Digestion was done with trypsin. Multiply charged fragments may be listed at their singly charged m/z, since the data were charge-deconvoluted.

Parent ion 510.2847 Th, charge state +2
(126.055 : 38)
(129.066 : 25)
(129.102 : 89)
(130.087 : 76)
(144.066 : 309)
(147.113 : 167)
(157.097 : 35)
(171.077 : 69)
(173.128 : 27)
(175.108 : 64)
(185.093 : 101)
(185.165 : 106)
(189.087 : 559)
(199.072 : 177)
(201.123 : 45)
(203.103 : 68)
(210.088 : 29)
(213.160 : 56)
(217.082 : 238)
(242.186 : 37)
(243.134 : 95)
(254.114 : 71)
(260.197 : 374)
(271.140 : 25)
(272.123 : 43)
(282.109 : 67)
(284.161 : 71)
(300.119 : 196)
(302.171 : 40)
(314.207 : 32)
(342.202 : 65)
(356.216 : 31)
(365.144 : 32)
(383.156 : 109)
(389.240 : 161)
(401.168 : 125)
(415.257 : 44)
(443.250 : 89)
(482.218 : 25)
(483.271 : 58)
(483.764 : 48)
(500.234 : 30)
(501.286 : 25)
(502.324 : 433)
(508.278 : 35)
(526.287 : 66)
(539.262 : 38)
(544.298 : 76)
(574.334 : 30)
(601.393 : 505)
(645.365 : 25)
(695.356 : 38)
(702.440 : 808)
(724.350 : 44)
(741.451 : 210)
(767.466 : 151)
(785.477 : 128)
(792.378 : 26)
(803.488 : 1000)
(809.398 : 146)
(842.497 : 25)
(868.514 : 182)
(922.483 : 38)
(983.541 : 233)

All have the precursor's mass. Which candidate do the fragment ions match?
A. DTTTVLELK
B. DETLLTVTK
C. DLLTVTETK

A
The b and y ions that match come to 8 for A, 1 for B and 3 for C.

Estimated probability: 99%
Identified fragments: {"y(7)": 803.49, "y(6)": 702.44, "a(2)": 189.09, "y(5)": 601.39, "y(4)": 502.32, "y(2)": 260.20, "b(2)": 217.08, "b(3)-H2O": 300.12, "b(2)-H2O": 199.07, "y(1)": 147.11, "y(3)": 389.24, "y(7)-H2O": 785.48, "b(4)-H2O": 401.17, "int VL-CO": 185.17, "int TT-H2O": 185.09, "int LE": 243.13, "int TVLE": 443.25, "y(1)-H2O": 129.10, "y(1)-NH3": 130.09, "int TTV-H2O": 284.16, "int TT": 203.10, "int VLE": 342.20, "int TT-CO": 175.11, "int VL": 213.16, "int TV": 201.12, "int TTVL": 415.26, "int TTV": 302.17, "y(2)-H2O": 242.19, "int TVL": 314.21, "int LEL": 356.22, "b(5)-H2O": 500.23, "int TV-CO": 173.13}